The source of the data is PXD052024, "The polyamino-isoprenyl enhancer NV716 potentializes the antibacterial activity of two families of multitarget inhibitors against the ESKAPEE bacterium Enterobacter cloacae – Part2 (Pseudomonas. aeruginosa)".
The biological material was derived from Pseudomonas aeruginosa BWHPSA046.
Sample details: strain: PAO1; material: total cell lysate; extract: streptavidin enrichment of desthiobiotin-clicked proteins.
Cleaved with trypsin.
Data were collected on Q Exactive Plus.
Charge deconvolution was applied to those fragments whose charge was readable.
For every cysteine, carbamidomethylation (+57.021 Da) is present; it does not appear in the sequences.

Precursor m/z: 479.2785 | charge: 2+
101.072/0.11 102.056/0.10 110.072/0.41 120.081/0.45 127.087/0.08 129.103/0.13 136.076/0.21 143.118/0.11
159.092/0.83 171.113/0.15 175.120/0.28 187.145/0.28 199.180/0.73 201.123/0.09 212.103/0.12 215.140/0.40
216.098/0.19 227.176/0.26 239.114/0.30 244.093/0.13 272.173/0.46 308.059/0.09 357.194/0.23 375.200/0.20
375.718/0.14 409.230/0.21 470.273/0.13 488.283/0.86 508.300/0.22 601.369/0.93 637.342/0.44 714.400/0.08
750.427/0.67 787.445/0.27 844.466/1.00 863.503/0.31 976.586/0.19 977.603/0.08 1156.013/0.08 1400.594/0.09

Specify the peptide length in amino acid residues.
It has 8 residues.

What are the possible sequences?
#1 IGWIIAER (99%)

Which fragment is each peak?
{"E immonium": 102.056, "a2": 143.118, "W immonium": 159.092, "b2": 171.113, "y1": 175.120, "internal II-CO": 199.180, "internal II": 227.176, "b3": 357.194, "y3": 375.200, "b4": 470.273, "y4": 488.283, "y5": 601.369, "y6": 787.445, "y7": 844.466}

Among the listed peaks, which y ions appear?
y1, y3, y4, y5, y6 and y7.